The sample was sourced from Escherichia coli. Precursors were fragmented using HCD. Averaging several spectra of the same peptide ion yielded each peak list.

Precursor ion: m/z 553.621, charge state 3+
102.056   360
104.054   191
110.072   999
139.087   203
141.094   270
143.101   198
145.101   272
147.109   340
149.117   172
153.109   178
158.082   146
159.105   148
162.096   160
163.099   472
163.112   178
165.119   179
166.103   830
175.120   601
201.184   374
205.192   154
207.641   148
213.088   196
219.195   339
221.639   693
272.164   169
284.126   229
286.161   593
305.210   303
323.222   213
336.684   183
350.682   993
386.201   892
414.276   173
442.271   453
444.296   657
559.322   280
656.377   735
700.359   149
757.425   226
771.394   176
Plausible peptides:
1) [iTRAQ8plex]-HEEAMTPDAVVR, probability 99%
Calculated mass: 1657.8401 Da; Share of listed intensity explained: 63%; From protein: Glucarate dehydratase (gudD, P0AES2); Protein positions: 179-190; Species: Escherichia coli; Order not shown by the fragments: A9-V11
Identified fragments:
y1 +R 175.12
y4 +AVV 444.30
y5 +D 559.32
y6 +P 656.38
y7 +T 757.43
b1 +[iTRAQ8plex]-H 442.27
b1++ 221.64
b2++ +E 286.16
b3 +E 700.36
b3++ 350.68
b4 +A 771.39
b4++ 386.20
a1 414.28
int PD 213.09
int PDA 284.13
imm(E) 102.06
imm(M) 104.05
imm(H) 110.07
cleaved tag 305.21